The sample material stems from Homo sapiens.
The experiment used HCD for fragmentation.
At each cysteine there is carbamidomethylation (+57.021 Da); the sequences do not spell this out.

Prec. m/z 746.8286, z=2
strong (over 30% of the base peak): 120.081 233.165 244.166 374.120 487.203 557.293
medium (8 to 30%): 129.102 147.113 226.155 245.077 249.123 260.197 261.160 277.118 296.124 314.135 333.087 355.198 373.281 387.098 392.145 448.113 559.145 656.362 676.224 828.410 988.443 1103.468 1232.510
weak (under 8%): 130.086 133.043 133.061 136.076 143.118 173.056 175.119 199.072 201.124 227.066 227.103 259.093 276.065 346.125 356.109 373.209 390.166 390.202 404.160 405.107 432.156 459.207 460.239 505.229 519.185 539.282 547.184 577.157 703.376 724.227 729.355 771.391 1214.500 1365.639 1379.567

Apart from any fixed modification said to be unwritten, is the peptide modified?
The answer is no.

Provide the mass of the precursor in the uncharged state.
Result 1491.643 Da; calc: (m/z − 1.00728) × 2.

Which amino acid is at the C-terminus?
Lysine (K).

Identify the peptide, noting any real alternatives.
IFEDCGDVPSEPK
Probability: 0.90
Competing matches: none

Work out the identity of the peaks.
120.081 is immonium F; 129.102 is y1-H2O; 130.086 is y1-NH3; 133.043 is immonium C(cam); 147.113 is y1; 173.056 is int GD; 226.155 is y2-H2O; 227.066 is int ED-H2O; 227.103 is int EP; 233.165 is a2; 244.166 is y2; 245.077 is int ED; 249.123 is int FE-CO; 261.160 is b2; 276.065 is int DC; 277.118 is int FE; 296.124 is int PSE-H2O; 314.135 is int PSE; 333.087 is int DCG; 355.198 is y3-H2O; 373.209 is y3; 387.098 is int EDC-H2O; 390.202 is b3; 392.145 is int FED; 405.107 is int EDC; 432.156 is int CGDV; 448.113 is int DCGD; 460.239 is y4; 505.229 is b4; 539.282 is y5-H2O; 557.293 is y5; 656.362 is y6; 771.391 is y7; 828.410 is y8; 988.443 is y9; 1103.468 is y10; 1214.500 is y11-H2O; 1232.510 is y11

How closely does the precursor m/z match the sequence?
The error is -8.4 ppm relative to the theoretical m/z of 746.8349.

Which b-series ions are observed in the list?
b2, b3 and b4.

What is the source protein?
Sodium/potassium-transporting ATPase subunit beta-1 (ATP1B1, P05026), residues 122 to 134.